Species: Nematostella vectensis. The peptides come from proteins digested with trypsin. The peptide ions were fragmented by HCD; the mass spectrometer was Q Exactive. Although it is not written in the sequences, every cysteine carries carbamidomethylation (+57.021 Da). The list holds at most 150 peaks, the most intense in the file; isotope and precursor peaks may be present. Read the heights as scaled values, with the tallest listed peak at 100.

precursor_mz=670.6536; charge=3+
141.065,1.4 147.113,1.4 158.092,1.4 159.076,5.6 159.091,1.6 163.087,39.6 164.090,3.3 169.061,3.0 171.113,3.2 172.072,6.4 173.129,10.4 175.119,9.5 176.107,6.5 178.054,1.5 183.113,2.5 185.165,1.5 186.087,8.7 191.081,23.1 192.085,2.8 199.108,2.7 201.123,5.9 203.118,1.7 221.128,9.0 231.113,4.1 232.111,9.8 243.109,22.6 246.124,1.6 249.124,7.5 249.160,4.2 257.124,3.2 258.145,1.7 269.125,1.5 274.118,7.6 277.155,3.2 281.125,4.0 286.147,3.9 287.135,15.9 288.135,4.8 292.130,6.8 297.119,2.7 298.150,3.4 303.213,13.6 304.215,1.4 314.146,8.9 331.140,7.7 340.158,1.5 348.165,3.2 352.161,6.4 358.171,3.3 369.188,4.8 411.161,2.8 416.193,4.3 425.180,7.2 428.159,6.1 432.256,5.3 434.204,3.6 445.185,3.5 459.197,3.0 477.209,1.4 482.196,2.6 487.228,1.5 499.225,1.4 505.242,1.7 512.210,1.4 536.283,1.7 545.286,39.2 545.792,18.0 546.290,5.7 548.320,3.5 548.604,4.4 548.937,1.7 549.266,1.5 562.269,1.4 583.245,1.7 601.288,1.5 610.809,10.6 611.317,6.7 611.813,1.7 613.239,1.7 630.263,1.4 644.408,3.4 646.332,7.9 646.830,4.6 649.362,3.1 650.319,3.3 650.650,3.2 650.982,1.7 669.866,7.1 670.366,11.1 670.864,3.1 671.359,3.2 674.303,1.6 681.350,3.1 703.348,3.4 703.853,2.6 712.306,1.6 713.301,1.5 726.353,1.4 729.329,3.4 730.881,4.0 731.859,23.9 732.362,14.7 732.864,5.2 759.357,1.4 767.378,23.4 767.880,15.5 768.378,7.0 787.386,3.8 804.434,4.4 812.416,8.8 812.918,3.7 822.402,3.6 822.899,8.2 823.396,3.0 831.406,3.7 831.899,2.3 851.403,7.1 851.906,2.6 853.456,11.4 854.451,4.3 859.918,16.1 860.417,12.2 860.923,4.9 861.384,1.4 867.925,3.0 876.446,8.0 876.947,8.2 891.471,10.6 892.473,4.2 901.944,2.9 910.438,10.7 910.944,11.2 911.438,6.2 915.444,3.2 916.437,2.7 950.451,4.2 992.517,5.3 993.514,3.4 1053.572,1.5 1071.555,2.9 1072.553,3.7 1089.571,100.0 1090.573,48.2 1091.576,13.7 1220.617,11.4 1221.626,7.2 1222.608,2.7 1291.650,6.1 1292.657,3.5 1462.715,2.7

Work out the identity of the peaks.
175.119 (y1), 303.213 (y2), 432.256 (y3), 644.408 (y5), 804.434 (y6), 891.471 (y7), 992.517 (y8), 1089.571 (y9), 545.286 (y9²⁺), 1220.617 (y10), 610.809 (y10²⁺), 1291.650 (y11), 646.332 (y11²⁺), 703.348 (y12²⁺), 1462.715 (y13), 731.859 (y13²⁺), 767.378 (y14²⁺), 831.406 (y15²⁺), 859.918 (y16²⁺), 910.438 (y17²⁺), 191.081 (b1), 292.130 (b2), 477.209 (b4), 158.092 (y1-NH3), 1071.555 (y9-H2O), 1072.553 (y9-NH3), 536.283 (y9-H2O²⁺), 822.402 (y15-H2O²⁺), 822.899 (y15-NH3²⁺), 851.403 (y16-NH3²⁺), 274.118 (b2-H2O), 331.140 (b3-H2O), 459.197 (b4-H2O), 163.087 (a1), 141.065 (int(TG-H2O)), 159.076 (int(TG)), 171.113 (int(PT-CO)), 172.072 (int(GN)), 186.087 (int(GQ)), 199.108 (int(PT)), 243.109 (int(AGN)), 257.124 (int(GQA)), 258.145 (int(EK)), 269.125 (int(TGQ-H2O)), 287.135 (int(TGQ)), 314.146 (int(GQAG)), 358.171 (int(TGQA)), 164.090 (a1 iso1), 192.085 (b1 iso1), 304.215 (y2 iso1), 545.792 (y9²⁺ iso1), 546.290 (y9²⁺ iso2), 646.830 (y11²⁺ iso1), 703.853 (y12²⁺ iso1), 732.362 (y13²⁺ iso1), 732.864 (y13²⁺ iso2), 767.880 (y14²⁺ iso1), 768.378 (y14²⁺ iso2), 823.396 (y15-NH3²⁺ iso1), 851.906 (y16-NH3²⁺ iso1), 860.417 (y16²⁺ iso1), 860.923 (y16²⁺ iso2), 892.473 (y7 iso1), 910.944 (y17²⁺ iso1), 911.438 (y17²⁺ iso2), 993.514 (y8 iso1), 1090.573 (y9 iso1), 1091.576 (y9 iso2), 1221.626 (y10 iso1), 1292.657 (y11 iso1)

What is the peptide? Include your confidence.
{"[Carbamyl]-FTGQAGNAMPTSCVLEKR": "strong"}

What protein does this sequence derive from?
UMOD/GP2/OIT3-like D8C domain-containing protein (NEMVEDRAFT_v1g239785, A7RPI3), residues 83 to 100; the same sequence is also encoded elsewhere (other genes: 2).

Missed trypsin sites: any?
1 found, after K17.

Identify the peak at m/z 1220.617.
m/z 1220.617 is y10: the last 10 residues (MPTSCVLEKR), charge 1+.